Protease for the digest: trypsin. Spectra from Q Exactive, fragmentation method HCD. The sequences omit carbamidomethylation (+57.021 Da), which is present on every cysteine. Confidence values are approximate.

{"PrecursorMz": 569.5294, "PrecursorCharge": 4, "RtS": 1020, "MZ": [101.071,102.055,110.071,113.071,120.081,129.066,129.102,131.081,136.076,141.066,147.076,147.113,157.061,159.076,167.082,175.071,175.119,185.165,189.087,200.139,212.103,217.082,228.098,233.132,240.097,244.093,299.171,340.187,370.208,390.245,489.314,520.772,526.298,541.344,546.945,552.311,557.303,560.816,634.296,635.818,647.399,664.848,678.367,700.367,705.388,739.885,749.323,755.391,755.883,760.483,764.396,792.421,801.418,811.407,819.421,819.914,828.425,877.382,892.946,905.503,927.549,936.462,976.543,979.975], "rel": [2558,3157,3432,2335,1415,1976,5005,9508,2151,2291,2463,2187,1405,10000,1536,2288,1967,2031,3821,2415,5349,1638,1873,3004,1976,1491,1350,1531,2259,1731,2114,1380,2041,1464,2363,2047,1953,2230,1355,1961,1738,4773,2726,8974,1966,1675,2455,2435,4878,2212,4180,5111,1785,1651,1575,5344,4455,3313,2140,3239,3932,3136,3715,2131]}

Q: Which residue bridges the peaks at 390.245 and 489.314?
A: Gap: 99.069 | Match: valine (V) | Residue mass: 99.068

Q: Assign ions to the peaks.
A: 147.11 -> y1 | 390.25 -> y3 | 489.31 -> y4 | 705.39 -> y6 | 792.42 -> y7 | 905.50 -> y8 | 976.54 -> y9 | 557.30 -> y10(2+) | 664.85 -> y12(2+) | 700.37 -> y13(2+) | 764.40 -> y14(2+) | 828.43 -> y15(2+) | 892.95 -> y16(2+) | 936.46 -> y17(2+) | 979.98 -> y18(2+) | 159.08 -> b2 | 129.10 -> y1-H2O | 755.39 -> y14-H2O(2+) | 755.88 -> y14-NH3(2+) | 819.42 -> y15-H2O(2+) | 819.91 -> y15-NH3(2+) | 141.07 -> b2-H2O | 212.10 -> b3-H2O | 131.08 -> a2 | 147.08 -> SS-CO internal | 157.06 -> SS-H2O internal | 175.07 -> SS internal | 189.09 -> SQ(+0.98)-CO internal | 217.08 -> SQ(+0.98) internal | 101.07 -> Q immonium | 102.06 -> E immonium | 110.07 -> H immonium

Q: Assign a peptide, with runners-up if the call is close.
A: ASASSSQ(+0.98)QQASQHALSSEVSRK
Reliability: strong
Competing matches: ASASSSQQ(+0.98)QASQHALSSEVSRK [very weak]
Positional isomers that this scan does not fully resolve.

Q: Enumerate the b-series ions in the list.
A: b2.

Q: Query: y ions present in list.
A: y1, y3, y4, y6, y7, y8, y9, y10, y12, y13, y14, y15, y16, y17 and y18.

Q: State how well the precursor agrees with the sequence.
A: Since the calculated m/z is 569.5282, the error works out to +2.1 ppm.